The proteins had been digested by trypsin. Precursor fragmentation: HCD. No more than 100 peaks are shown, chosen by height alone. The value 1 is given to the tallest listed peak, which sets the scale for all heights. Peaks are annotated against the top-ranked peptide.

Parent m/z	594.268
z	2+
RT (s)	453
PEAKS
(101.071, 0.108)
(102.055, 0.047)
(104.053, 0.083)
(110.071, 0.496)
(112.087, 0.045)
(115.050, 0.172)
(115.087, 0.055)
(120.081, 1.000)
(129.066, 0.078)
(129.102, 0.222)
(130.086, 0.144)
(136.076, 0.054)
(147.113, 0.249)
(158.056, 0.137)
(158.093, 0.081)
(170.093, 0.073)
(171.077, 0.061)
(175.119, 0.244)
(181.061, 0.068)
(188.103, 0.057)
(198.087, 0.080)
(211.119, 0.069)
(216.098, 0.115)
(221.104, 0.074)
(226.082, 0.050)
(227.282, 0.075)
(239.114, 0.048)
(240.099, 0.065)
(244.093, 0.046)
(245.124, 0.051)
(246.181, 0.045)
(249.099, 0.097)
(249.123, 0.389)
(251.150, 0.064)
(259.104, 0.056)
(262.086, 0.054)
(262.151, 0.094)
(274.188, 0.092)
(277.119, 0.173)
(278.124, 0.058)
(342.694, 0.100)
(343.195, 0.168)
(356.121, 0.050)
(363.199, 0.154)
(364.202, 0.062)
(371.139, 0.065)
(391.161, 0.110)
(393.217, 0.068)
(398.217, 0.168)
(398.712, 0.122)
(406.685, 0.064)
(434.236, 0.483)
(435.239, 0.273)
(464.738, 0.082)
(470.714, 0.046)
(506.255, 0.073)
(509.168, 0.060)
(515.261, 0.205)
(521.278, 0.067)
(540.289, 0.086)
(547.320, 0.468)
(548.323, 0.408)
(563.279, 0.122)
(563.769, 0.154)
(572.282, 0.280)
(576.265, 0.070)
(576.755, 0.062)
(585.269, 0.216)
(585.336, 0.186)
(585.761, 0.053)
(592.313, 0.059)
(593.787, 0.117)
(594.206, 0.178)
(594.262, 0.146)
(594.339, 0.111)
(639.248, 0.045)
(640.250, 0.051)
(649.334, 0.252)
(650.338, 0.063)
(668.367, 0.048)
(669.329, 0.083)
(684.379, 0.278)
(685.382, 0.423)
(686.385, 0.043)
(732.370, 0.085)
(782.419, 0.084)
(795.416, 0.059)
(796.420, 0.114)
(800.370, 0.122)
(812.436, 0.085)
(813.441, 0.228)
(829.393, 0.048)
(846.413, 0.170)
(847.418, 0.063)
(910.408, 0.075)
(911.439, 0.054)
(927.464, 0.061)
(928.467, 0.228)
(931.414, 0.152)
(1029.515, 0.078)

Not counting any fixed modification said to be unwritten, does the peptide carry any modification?
No modifications to list.

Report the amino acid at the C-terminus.
That is arginine (R).

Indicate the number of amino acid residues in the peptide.
Residue count: 9.

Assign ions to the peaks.
101.071  a(1)
102.055  immonium E
104.053  immonium M
110.071  immonium H
112.087  immonium R-NH3
158.093  y(1)-NH3
175.119  y(1)
239.114  b(2)-H2O
240.099  b(2)-NH3
274.188  y(2)
371.139  b(3)-NH3
540.289  y(4)
585.269  prec-H2O++
585.761  prec-NH3++
669.329  y(5)
800.370  y(6)
931.414  y(7)

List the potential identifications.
{"QQMMEHEVR": "near certain, 99%"}